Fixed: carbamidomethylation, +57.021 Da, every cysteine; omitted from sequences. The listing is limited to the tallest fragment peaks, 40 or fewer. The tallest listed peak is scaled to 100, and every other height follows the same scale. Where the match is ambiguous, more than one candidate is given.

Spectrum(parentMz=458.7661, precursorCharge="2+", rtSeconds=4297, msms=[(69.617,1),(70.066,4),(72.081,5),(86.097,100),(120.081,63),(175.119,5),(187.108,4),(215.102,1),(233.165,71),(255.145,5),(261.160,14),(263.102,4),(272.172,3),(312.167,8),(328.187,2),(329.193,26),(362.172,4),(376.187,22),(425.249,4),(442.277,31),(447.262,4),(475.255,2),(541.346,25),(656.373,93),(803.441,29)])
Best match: LFDVLGPR
Probability: 0.99
Elemental formula: C43H69N11O11
Monoisotopic mass: 915.5178 Da
Error: -0.2 ppm
Share of listed intensity explained: 100%
Source protein: Large ribosomal subunit protein bL17 (rplQ, A0A3G8M6J4)
Location: 79-86
Residues whose order the peaks leave open: none
Annotation: L/I immonium 86.097, y6 656.373, a2 233.165, F immonium 120.081, y4 442.277, y7 803.441, y3 329.193, y5 541.346, b3 376.187, b2 261.160, y3-NH3 312.167, y2-NH3 255.145, y1 175.119, V immonium 72.081, internal-FD 263.102, internal-FDV 362.172, y4-NH3 425.249, internal-DV-CO 187.108, a4 447.262, P immonium 70.066, y2 272.172, b4 475.255, internal-DVL 328.187, internal-DV 215.102

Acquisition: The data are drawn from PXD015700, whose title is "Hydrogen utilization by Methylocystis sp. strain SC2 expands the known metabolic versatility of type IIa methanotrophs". Taxonomy: Methylocystis hydrogenophila. Sample conditions: strain: SC2; material: cells. The protease here was trypsin. Data were collected on Q Exactive.